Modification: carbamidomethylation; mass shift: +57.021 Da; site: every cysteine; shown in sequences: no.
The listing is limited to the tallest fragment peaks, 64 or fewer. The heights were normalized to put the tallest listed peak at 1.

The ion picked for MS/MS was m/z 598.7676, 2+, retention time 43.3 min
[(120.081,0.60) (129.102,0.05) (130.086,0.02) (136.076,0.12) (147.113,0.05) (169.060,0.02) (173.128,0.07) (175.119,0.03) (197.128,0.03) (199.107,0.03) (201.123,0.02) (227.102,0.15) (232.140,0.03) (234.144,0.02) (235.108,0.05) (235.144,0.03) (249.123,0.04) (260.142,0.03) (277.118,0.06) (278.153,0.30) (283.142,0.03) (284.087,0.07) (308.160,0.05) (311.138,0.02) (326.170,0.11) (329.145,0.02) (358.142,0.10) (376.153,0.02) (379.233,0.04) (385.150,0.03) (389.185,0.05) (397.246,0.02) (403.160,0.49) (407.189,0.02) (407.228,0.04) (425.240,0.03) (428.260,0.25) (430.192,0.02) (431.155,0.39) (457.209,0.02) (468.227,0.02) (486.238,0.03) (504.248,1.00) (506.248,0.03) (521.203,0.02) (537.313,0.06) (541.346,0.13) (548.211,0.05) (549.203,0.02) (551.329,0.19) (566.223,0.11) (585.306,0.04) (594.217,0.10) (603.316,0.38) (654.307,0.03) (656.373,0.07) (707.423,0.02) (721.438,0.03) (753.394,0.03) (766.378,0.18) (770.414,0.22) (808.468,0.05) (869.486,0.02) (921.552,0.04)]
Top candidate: (pyro)-QGDFYVPEMK [99%]
PTMs: cyclisation to pyroglutamate on the N-terminus | Molecular formula: C55H77N11O17S | Precursor mass error: -1.1 ppm | Protein: Testis-expressed protein 264 (TEX264, Q9Y6I9) | Taxon: Homo sapiens | Observed mass: 1195.521 Da
Assigned peaks: y4 = 504.248; imm. F = 120.081; a4 = 403.160; b4 = 431.155; y5 = 603.316; y2 = 278.153; y6 = 766.378; int(PE) = 227.102; imm. Y = 136.076; a5 = 566.223; int(VPE) = 326.170; int(PEM) = 358.142; b5 = 594.217; b3 = 284.087; y1 = 147.113; y1-H2O = 129.102; y3-H2O = 389.185; int(VPE-H2O) = 308.160; y5-H2O = 585.306; y4-H2O = 486.238; int(VP) = 197.128; y2-H2O = 260.142; int(PE-CO) = 199.107; int(FY-CO) = 283.142; int(VPEM) = 457.209; y1-NH3 = 130.086; int(FY) = 311.138; b2 = 169.060

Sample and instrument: The sample analysed here came from Homo sapiens. Proteolysis: trypsin. The peptide ions were fragmented by HCD.